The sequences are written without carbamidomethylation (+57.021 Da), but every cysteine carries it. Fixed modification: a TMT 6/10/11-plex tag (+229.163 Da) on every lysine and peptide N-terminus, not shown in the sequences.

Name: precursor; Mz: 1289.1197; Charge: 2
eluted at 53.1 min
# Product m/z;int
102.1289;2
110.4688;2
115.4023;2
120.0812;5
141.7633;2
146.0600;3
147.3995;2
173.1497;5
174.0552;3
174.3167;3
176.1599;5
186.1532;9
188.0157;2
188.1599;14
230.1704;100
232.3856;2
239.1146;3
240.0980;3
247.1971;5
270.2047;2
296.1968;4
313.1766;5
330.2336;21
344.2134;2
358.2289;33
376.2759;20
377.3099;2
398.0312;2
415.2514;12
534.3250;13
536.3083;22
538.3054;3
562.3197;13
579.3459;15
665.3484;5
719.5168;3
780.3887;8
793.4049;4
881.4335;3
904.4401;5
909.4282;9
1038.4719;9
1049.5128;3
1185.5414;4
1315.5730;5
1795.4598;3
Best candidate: QGFW[Dioxidation]EEFETLQQQECK
Match probability: 0.90
PTMs: dioxidation on W4 | Mass error: -0.4 ppm | Share of listed intensity explained: 71% | Bonds covered: 11 of 15 | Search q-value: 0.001 | From protein: Tyrosine-protein phosphatase non-receptor type 11 (Ptpn11, P35235) | Residues: 245-260 | Observed mass: 2576.225 Da | Order not fixed by the main ion series: E8-Q12
Matched peaks:
230.1704 whole tag
358.2289 b1
536.3083 y2
330.2336 a1
376.2759 y1
562.3197 b3
534.3250 a3
415.2514 b2
1038.4719 b6
909.4282 b5
780.3887 b4
120.0812 immonium F
665.3484 y3
904.4401 y5-NH3
793.4049 y4
1185.5414 b7
881.4335 a5

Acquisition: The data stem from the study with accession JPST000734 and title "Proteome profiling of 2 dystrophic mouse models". Sample source (organism): Mus musculus. Muscle cryosections lysed in SDS, filter-aided digestion with trypsin, TMT10plex labelling, IPG-IEF pH 3.7-4.9 peptide fractionation; nanoLC C18 with DMSO/formic acid gradient, Q Exactive data-dependent top-5 HCD. Recorded for this sample: strain: C57BL/6 background; material: tibialis anterior muscle; health: mixed: healthy and Duchenne muscular dystrophy models; time: 80 weeks of age; multiplexed genotypes: wild type, mdx, mdx52 (3 mice each); fraction: IEF fraction 29. Proteins were subjected to digestion with trypsin. Mass spectrometer: Q Exactive. Fragmentation method: HCD.